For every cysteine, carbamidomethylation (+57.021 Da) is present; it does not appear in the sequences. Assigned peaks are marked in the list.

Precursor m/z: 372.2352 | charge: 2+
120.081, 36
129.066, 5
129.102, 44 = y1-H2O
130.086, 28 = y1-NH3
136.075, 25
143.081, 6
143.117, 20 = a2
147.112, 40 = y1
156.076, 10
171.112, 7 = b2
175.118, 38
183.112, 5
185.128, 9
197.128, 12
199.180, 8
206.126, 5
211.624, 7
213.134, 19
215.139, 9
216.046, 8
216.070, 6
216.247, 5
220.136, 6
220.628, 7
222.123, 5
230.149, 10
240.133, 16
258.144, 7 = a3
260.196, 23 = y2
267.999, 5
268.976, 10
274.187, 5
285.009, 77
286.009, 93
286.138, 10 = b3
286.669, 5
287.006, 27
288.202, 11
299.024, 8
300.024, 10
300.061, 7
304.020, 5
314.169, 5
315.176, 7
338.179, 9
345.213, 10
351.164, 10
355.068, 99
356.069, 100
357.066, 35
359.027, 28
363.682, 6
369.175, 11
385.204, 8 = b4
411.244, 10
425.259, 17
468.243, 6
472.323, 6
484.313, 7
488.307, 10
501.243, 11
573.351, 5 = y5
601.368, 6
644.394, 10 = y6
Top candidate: VADVVIK
Posterior probability: 0.85
Modifications: none; Precursor error: -4.1 ppm; Backbone bonds with an ion: 6 of 6; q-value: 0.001; Measured neutral mass: 742.456 Da; Cleavage: one end was not made by the enzyme; Order not fixed by the main ion series: none

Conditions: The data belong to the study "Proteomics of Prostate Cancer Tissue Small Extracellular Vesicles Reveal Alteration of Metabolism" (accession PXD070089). Biological source: Mus musculus. sEVs isolated by ultracentrifugation with an iodixanol cushion; urea lysis, reduction and alkylation, acetone precipitation, trypsin digestion, C18 desalting; label-free LC-MS/MS on a Q Exactive HF. Recorded for this sample: material: prostate tissue small extracellular vesicles; extract: ultracentrifugation with iodixanol density cushion. The protein sample was treated with trypsin for digestion. The mass spectrometer used was Q Exactive HF, with HCD as the fragmentation method.